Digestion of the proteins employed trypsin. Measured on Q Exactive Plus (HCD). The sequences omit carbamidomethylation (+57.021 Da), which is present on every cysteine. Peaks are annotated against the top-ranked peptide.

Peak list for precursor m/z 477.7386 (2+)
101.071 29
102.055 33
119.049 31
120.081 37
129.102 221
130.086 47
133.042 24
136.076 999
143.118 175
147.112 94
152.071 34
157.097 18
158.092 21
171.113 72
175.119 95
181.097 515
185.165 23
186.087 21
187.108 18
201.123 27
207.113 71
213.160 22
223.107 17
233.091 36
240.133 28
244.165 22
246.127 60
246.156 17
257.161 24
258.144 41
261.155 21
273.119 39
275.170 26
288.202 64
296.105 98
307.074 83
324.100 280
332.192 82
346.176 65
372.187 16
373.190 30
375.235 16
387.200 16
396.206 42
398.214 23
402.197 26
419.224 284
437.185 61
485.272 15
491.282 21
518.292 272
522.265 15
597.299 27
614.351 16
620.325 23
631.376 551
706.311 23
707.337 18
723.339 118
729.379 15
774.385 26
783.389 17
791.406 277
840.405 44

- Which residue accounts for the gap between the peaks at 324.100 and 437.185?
  The two peaks differ by 113.085; this matches leucine or isoleucine (L/I), residue mass 113.084.

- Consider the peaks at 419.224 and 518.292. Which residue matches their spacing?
  Peak-to-peak difference 99.068; matches valine (V), residue mass 99.068.

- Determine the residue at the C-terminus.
  Lysine, symbol K.

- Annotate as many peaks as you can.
  101.071 = imm Q, 129.102 = y1-H2O, 130.086 = y1-NH3, 133.042 = imm C(cam), 136.076 = imm Y, 147.112 = y1, 158.092 = int(GQ-CO), 185.165 = int(LV-CO), 186.087 = int(GQ), 187.108 = int(VS), 213.160 = int(LV), 257.161 = y2-H2O, 258.144 = y2-NH3, 273.119 = int(SGQ), 275.170 = y2, 296.105 = a2, 324.100 = b2, 332.192 = y3, 372.187 = int(VSGQ), 373.190 = int(CLV), 387.200 = y7-H2O(2+), 396.206 = y7(2+), 402.197 = y4-NH3, 419.224 = y4, 437.185 = b3, 518.292 = y5, 614.351 = y6-NH3, 631.376 = y6, 774.385 = y7-NH3, 791.406 = y7

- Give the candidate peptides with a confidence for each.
  YCLVSGQK, probability 0.99

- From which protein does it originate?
  3-oxoacyl-[acyl-carrier-protein] synthase I, chloroplastic (AXG93_1200s1550, A0A176WKY2), residues 141 to 148.

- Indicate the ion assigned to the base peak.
  The peak at m/z 136.076 is imm Y: the immonium ion of tyrosine.

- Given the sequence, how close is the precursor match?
  -1.5 ppm, based on a calculated m/z of 477.7393.